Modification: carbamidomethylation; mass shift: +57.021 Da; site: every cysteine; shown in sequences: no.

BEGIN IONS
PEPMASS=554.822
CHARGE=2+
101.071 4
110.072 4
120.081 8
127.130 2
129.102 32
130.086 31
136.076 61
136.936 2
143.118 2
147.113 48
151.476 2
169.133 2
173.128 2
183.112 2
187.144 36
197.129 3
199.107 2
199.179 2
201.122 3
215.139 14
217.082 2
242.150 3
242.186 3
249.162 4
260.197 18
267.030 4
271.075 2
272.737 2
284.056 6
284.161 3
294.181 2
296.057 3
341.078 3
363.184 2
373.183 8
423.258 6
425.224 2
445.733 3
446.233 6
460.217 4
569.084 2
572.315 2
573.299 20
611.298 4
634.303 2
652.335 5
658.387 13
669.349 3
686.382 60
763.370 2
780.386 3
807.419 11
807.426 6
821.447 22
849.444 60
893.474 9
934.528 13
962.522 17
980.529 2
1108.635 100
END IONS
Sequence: RTDSLLYLK
Confidence: firm
Modifications: none | Elemental formula: C50H85N13O15 | Monoisotopic mass: 1107.6288 Da | Explained intensity: 75% | Bonds covered: 6 of 8 | Protein match: Serotransferrin (tfa, B8JL43) | Species: Danio rerio | Order not shown by the fragments: R1-D3
Assigned peaks: 1108.635 is parent | 136.076 is imm Y | 849.444 is b7 | 686.382 is b6 | 147.113 is y1 | 129.102 is y1-H2O | 130.086 is y1-NH3 | 821.447 is a7 | 573.299 is b5 | 260.197 is y2 | 962.522 is b8 | 658.387 is a6 | 934.528 is y8-H2O | 373.183 is b3 | 423.258 is y3 | 460.217 is b4 | 201.122 is internal SL | 242.186 is y2-H2O | 669.349 is b6-NH3 | 173.128 is internal SL-CO | 183.112 is internal SL-H2O | 425.224 is b7++ | 217.082 is internal TD

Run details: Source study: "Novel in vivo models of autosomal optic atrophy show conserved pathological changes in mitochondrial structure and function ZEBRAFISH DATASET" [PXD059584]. The sample originates from Danio rerio. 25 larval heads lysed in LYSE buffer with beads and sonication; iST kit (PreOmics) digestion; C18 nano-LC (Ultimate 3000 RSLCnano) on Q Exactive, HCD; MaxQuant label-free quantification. Conditions of this sample: material: larval heads. Protease for the digest: trypsin. The experiment used Q Exactive as its mass spectrometer. Where isotope peaks gave a fragment's charge, it was converted to its singly charged m/z.